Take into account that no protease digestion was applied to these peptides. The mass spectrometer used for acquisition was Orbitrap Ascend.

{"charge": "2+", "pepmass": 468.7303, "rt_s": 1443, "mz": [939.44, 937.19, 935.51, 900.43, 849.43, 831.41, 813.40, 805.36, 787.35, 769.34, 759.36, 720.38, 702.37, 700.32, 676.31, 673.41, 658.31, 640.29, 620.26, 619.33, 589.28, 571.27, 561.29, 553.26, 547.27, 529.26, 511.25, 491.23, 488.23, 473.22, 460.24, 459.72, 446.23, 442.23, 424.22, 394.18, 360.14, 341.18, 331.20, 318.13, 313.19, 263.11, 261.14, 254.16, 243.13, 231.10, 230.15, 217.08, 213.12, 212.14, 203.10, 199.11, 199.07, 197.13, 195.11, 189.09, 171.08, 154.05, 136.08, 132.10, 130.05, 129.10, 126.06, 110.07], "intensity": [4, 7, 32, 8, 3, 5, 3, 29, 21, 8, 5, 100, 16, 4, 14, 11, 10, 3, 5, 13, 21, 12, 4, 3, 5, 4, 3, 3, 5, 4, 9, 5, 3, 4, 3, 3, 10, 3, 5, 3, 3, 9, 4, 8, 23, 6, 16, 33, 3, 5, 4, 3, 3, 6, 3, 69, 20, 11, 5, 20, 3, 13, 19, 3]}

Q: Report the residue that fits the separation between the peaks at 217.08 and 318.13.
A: Gap: 101.05 | Match: threonine (T) | Residue mass: 101.05

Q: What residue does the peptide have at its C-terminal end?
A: Leucine or isoleucine, i.e. L/I.

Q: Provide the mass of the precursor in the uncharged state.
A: It comes to 935.446 Da, via (m/z − 1.00728) × 2.

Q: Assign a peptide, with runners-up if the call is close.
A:
1. SETKTEEL | 0.99

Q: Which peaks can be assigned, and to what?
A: {"132.10": "y1", "189.09": "a2", "199.07": "b2-18", "203.10": "int ET-28", "212.14": "int TK-18", "217.08": "b2", "230.15": "int TK", "231.10": "int ET", "243.13": "y2-18", "261.14": "y2", "313.19": "int TKT-18", "318.13": "b3", "331.20": "int TKT", "360.14": "int TEE", "394.18": "b7-18(2+)", "446.23": "b4", "459.72": "precursor-18(2+)", "460.24": "int ETKT", "473.22": "y4-18", "488.23": "int KTEE", "491.23": "y4", "529.26": "b5-18", "547.27": "b5", "619.33": "y5", "658.31": "b6-18", "676.31": "b6", "702.37": "y6-18", "720.38": "y6", "787.35": "b7-18", "805.36": "b7", "831.41": "y7-18", "849.43": "y7"}

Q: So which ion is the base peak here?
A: What appears at m/z 720.38 is y6, namely the last 6 residues (TKTEEL), charge 1+.

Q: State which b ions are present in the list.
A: b2, b3, b4, b5, b6 and b7.

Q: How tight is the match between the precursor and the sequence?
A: Referenced to the computed m/z of 468.7297, the error is +1.4 ppm.

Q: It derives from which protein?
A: Ras GTPase-activating protein-binding protein 2 (G3BP2, Q9UN86), residues 202 to 209.